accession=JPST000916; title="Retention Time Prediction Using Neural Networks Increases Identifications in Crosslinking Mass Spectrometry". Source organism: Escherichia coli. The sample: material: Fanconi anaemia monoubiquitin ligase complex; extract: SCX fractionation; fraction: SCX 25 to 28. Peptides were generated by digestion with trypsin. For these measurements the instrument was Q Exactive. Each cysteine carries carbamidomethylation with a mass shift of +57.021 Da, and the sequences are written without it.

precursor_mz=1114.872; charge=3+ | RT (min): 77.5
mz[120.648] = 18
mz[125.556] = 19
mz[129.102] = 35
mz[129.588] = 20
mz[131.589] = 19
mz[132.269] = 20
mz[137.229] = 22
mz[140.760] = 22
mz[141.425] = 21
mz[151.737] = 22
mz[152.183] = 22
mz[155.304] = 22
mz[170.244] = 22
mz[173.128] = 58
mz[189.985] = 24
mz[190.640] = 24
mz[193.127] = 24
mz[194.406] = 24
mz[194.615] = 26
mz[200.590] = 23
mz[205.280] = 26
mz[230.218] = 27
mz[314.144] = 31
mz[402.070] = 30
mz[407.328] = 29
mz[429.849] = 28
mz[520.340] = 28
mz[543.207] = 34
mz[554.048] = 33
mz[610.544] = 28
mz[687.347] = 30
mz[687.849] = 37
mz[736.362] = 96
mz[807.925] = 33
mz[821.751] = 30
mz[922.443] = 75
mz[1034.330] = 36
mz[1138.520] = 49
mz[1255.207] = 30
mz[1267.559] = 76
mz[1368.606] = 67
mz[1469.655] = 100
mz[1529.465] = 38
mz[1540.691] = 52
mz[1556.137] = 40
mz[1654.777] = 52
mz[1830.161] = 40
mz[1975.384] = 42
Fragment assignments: y12 (1469.655), y6 (736.362), y10 (1267.559), y7 (922.443), y11 (1368.606), a2 (173.128), y13 (1540.691), y9 (1138.520), y1-H2O (129.102), int GQQ (314.144)
Best candidate: SISPNEDEAAKFTSVILATTEDTWGQQFEK
Certainty: 60%
Measured neutral mass: 3341.594 Da